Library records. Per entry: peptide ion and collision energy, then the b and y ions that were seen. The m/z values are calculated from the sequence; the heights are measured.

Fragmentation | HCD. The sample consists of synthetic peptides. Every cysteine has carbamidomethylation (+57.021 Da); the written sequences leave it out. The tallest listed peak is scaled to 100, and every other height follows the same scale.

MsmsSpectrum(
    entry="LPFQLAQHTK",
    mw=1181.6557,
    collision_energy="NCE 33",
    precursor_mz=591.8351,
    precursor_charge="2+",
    ms2=[(147.113, 8, "y1"), (211.144, 24, "b2"), (248.160, 16, "y2"), (358.213, 6, "b3"), (385.219, 17, "y3"), (413.233, 2, "y7^2"), (468.259, 4, "b8^2"), (486.271, 16, "b4"), (486.767, 14, "y8^2"), (513.278, 9, "y4"), (518.782, 4, "b9^2"), (535.293, 100, "y9^2"), (584.315, 29, "y5"), (599.355, 3, "b5"), (697.399, 36, "y6"), (798.451, 5, "b7"), (825.458, 29, "y7"), (935.510, 4, "b8"), (972.526, 44, "y8"), (1069.579, 11, "y9")]
)

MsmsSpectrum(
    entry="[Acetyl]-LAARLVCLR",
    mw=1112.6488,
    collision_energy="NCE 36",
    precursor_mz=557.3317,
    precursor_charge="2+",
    ms2=[(175.119, 100, "y1"), (227.139, 67, "b2"), (288.203, 15, "y2"), (298.176, 16, "b3"), (408.747, 7, "y6^2"), (413.734, 8, "b7^2"), (444.266, 10, "y7^2"), (448.234, 41, "y3"), (454.277, 36, "b4"), (479.784, 17, "y8^2"), (547.302, 62, "y4"), (567.361, 20, "b5"), (660.386, 91, "y5"), (666.430, 53, "b6"), (826.460, 46, "b7"), (939.544, 33, "b8"), (958.561, 10, "y8")]
)

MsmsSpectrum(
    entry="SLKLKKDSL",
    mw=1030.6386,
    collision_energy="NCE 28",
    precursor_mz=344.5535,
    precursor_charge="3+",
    ms2=[(132.102, 23, "y1"), (201.123, 15, "b2"), (219.134, 11, "y2"), (329.218, 43, "b3"), (407.263, 27, "b7^2"), (416.269, 100, "y7^2"), (450.779, 23, "b8^2"), (462.256, 25, "y4"), (472.811, 33, "y8^2"), (590.351, 33, "y5"), (703.435, 41, "y6"), (831.530, 13, "y7")]
)

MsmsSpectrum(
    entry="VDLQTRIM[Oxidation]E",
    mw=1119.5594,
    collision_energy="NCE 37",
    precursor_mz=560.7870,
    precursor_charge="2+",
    ms2=[(148.060, 10, "y1"), (215.103, 60, "b2"), (295.096, 19, "y2"), (328.187, 10, "b3"), (408.180, 5, "y3"), (557.293, 3, "b5"), (564.281, 19, "y4"), (665.329, 100, "y5"), (713.394, 24, "b6"), (793.387, 75, "y6"), (826.478, 5, "b7"), (906.471, 44, "y7"), (973.514, 1, "b8"), (1021.498, 46, "y8")]
)

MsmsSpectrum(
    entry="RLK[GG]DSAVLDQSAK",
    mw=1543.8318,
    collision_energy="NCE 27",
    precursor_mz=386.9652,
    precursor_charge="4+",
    ms2=[(147.113, 27, "y1"), (218.150, 18, "y2"), (270.192, 9, "b2"), (274.637, 3, "y5^2"), (305.182, 40, "y3"), (314.182, 6, "b4^2"), (331.179, 9, "y6^2"), (357.698, 7, "b5^2"), (393.217, 32, "b6^2"), (433.241, 31, "y4"), (442.751, 14, "b7^2"), (512.330, 11, "b3"), (548.267, 100, "y5"), (627.357, 15, "b4"), (661.352, 72, "y6"), (714.389, 13, "b5"), (760.420, 6, "y7"), (785.426, 69, "b6"), (884.495, 19, "b7")]
)

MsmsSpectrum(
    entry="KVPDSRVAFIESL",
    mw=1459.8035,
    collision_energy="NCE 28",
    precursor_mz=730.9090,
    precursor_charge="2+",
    ms2=[(132.102, 7, "y1"), (219.134, 19, "y2"), (228.171, 38, "b2"), (348.177, 7, "y3"), (440.250, 7, "b4"), (461.261, 4, "y4"), (500.782, 1, "b9^2"), (557.324, 4, "b10^2"), (608.329, 9, "y5"), (617.327, 35, "y11^2"), (621.846, 18, "b11^2"), (665.362, 14, "b12^2"), (666.862, 4, "y12^2"), (782.452, 3, "b7"), (853.489, 3, "b8"), (1000.557, 4, "b9"), (1021.568, 28, "y9"), (1113.641, 7, "b10"), (1136.595, 3, "y10"), (1233.647, 100, "y11"), (1242.684, 3, "b11"), (1332.716, 7, "y12")]
)

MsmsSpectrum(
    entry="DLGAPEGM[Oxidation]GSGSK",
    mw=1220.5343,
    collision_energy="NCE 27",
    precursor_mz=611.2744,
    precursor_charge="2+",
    ms2=[(229.118, 14, "b2"), (286.140, 57, "b3"), (357.177, 25, "b4"), (433.190, 54, "y9^2"), (435.220, 2, "y5"), (468.708, 5, "y10^2"), (497.219, 3, "y11^2"), (639.277, 6, "y7"), (768.319, 3, "y8"), (865.372, 100, "y9"), (936.409, 3, "y10"), (993.431, 16, "y11")]
)

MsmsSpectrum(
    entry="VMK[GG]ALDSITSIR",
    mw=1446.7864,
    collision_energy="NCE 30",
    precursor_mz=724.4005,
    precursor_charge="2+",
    ms2=[(175.119, 12, "y1"), (231.116, 5, "b2"), (375.235, 9, "y3"), (473.254, 33, "b3"), (476.283, 16, "y4"), (544.291, 9, "b4"), (589.367, 6, "y5"), (609.346, 52, "y10^2"), (657.375, 8, "b5"), (674.866, 26, "y11^2"), (676.399, 27, "y6"), (772.402, 3, "b6"), (791.426, 46, "y7"), (904.510, 58, "y8"), (972.518, 2, "b8"), (975.547, 100, "y9"), (1217.685, 23, "y10")]
)

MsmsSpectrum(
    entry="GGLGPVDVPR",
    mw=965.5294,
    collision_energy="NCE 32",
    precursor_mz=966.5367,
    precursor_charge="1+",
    ms2=[(175.119, 17, "y1"), (272.172, 33, "y2"), (371.240, 100, "y3"), (481.277, 5, "b6"), (486.267, 4, "y4"), (596.304, 10, "b7"), (682.388, 4, "y6"), (695.372, 13, "b8"), (739.410, 7, "y7"), (852.494, 5, "y8")]
)

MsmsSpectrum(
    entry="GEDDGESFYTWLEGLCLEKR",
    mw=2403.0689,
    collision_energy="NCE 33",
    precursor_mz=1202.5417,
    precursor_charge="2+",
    ms2=[(175.119, 33, "y1"), (187.071, 16, "b2"), (302.098, 16, "b3"), (303.214, 35, "y2"), (417.125, 17, "b4"), (432.257, 16, "y3"), (474.147, 6, "b5"), (545.341, 13, "y4"), (603.189, 13, "b6"), (652.345, 3, "y10^2"), (690.221, 11, "b7"), (702.869, 4, "y11^2"), (705.371, 42, "y5"), (784.401, 7, "y12^2"), (818.455, 14, "y6"), (837.290, 7, "b8"), (857.935, 6, "y13^2"), (875.477, 100, "y7"), (901.451, 17, "y14^2"), (965.972, 1, "y15^2"), (994.483, 15, "y16^2"), (1000.353, 5, "b9"), (1004.519, 88, "y8"), (1051.996, 6, "y17^2"), (1101.401, 4, "b10"), (1109.510, 2, "y18^2"), (1117.603, 94, "y9"), (1303.683, 78, "y10"), (1404.730, 75, "y11"), (1567.794, 38, "y12"), (1714.862, 8, "y13"), (1801.894, 7, "y14")]
)

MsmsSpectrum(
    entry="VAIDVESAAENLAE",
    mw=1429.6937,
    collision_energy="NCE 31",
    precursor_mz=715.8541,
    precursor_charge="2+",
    ms2=[(148.060, 100, "y1"), (171.113, 37, "b2"), (219.098, 85, "y2"), (284.197, 98, "b3"), (332.182, 7, "y3"), (399.224, 29, "b4"), (498.292, 18, "b5"), (575.267, 7, "y5"), (627.335, 20, "b6"), (646.304, 7, "y6"), (714.367, 10, "b7"), (785.404, 30, "b8"), (856.441, 27, "b9"), (985.484, 34, "b10"), (1099.527, 43, "b11"), (1212.611, 19, "b12")]
)

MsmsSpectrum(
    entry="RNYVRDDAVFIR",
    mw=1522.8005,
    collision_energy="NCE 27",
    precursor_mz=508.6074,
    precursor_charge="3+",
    ms2=[(175.119, 28, "y1"), (288.203, 3, "y2"), (345.196, 8, "b5^2"), (402.709, 21, "b6^2"), (434.215, 5, "b3"), (435.271, 12, "y3"), (460.223, 100, "b7^2"), (495.741, 6, "b8^2"), (533.283, 4, "b4"), (534.340, 9, "y4"), (545.275, 16, "b9^2"), (605.377, 43, "y5"), (618.810, 39, "b10^2"), (627.336, 4, "y10^2"), (675.352, 28, "b11^2"), (684.357, 16, "y11^2"), (720.404, 7, "y6"), (835.431, 5, "y7")]
)

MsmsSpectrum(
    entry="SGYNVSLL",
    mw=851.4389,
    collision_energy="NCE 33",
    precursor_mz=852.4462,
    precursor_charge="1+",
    ms2=[(245.186, 8, "y2"), (308.124, 45, "b3"), (332.218, 3, "y3"), (422.167, 100, "b4"), (521.235, 80, "b5"), (608.267, 19, "b6"), (721.352, 12, "b7")]
)

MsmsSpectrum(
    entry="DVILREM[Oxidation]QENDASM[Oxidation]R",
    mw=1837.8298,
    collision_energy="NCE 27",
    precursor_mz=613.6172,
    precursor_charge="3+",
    ms2=[(175.119, 3, "y1"), (215.103, 49, "b2"), (322.154, 1, "y2"), (328.187, 19, "b3"), (355.150, 2, "y6^2"), (409.186, 10, "y3"), (441.271, 2, "b4"), (480.223, 18, "y4"), (483.701, 1, "y8^2"), (501.258, 2, "b8^2"), (565.779, 2, "b9^2"), (595.250, 16, "y5"), (597.372, 6, "b5"), (680.314, 2, "b11^2"), (699.790, 22, "y11^2"), (709.293, 23, "y6"), (715.833, 5, "b12^2"), (726.414, 4, "b6"), (756.333, 66, "y12^2"), (812.875, 100, "y13^2"), (838.336, 6, "y7"), (873.450, 5, "b7"), (966.395, 2, "y8"), (1001.508, 3, "b8"), (1130.551, 2, "b9")]
)